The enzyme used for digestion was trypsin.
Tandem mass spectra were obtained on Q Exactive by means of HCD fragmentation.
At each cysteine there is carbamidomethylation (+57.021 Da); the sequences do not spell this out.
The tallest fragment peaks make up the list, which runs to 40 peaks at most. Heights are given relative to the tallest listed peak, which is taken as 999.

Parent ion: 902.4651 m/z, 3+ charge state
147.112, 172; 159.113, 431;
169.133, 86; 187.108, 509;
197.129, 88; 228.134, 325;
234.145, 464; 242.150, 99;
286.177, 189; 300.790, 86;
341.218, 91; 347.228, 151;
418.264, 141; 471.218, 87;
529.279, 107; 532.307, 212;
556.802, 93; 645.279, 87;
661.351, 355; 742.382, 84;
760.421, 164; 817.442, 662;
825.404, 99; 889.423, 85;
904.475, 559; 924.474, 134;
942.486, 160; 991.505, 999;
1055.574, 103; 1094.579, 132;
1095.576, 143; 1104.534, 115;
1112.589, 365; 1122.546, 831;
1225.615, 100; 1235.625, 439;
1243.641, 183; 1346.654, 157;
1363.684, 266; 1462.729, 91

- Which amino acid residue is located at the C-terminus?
  K (lysine).

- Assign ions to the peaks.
  991.505 [y10] | 1122.546 [y11] | 817.442 [y8] | 904.475 [y9] | 187.108 [b2] | 234.145 [y2] | 1235.625 [y12] | 159.113 [a2] | 1112.589 [b12] | 661.351 [y6] | 228.134 [int VQ] | 1363.684 [y13] | 532.307 [y5] | 286.177 [b3] | 1243.641 [b13] | 147.112 [y1] | 760.421 [y7] | 942.486 [b10] | 1346.654 [y13-NH3] | 347.228 [y3] | 1095.576 [b12-NH3] | 418.264 [y4] | 924.474 [b10-H2O] | 1094.579 [b12-H2O] | 1104.534 [y11-H2O] | 1055.574 [b11] | 1225.615 [b13-H2O] | 242.150 [int QL] | 825.404 [b9-H2O] | 341.218 [int VQL] | 742.382 [b8]

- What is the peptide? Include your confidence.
  SVVNGGIDTVLGMVQLMSSGVENAISK
Posterior probability: 99%
Lower-ranked matches: none in contention

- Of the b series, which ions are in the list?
  b2, b3, b8, b10, b11, b12 and b13.

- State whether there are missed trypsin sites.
  It has none.

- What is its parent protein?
  Perilipin (Plin2, A0A8I6AJ35), residues 187 to 213 (not unique: other genes encoding it, 1).